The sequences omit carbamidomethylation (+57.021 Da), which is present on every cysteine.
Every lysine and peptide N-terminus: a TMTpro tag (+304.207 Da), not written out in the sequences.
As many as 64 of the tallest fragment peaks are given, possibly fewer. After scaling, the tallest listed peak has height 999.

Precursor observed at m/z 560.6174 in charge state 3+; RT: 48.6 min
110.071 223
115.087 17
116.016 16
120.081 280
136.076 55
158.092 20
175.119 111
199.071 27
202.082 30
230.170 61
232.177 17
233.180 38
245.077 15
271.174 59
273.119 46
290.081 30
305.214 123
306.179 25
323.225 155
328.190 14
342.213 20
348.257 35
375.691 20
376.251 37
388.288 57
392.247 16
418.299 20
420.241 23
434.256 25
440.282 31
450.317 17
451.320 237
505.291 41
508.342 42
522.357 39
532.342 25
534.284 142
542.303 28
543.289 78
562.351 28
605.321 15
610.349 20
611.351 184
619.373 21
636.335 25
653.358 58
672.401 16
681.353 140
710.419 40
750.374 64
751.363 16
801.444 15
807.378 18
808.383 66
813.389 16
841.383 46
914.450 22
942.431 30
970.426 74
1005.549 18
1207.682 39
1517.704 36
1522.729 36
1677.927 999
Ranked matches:
* N[Deamidated]GGFCEVCK (0.99)
Formula: C59[13C]14H116N14[15N]4O22S2 | Calculated mass: 1678.8304 Da | Bond coverage: 7 of 8 | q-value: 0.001 | Protein's organism: Rattus norvegicus | Measured neutral mass: 1678.830 Da | Order not shown by the fragments: none
Matched peaks: 120.081 [immonium F]; 305.214 [intact tag]; 306.179 [y2^2]; 392.247 [a1]; 420.241 [b1]; 451.320 [y1]; 534.284 [b3]; 611.351 [y2]; 653.358 [a4]; 681.353 [b4]; 710.419 [y3]; 813.389 [a5]; 841.383 [b5]; 942.431 [a6]; 970.426 [b6]

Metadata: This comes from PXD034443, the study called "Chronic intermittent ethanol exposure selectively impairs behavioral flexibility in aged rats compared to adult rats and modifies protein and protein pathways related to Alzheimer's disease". Taxonomy: Rattus norvegicus. Sample conditions: material: hippocampus; time: aged (70 weeks old at start); tmt mix: ethanol gavage and water gavage rats; fraction: 21. The digest was prepared with trypsin. Note that the instrument was Q Exactive HF.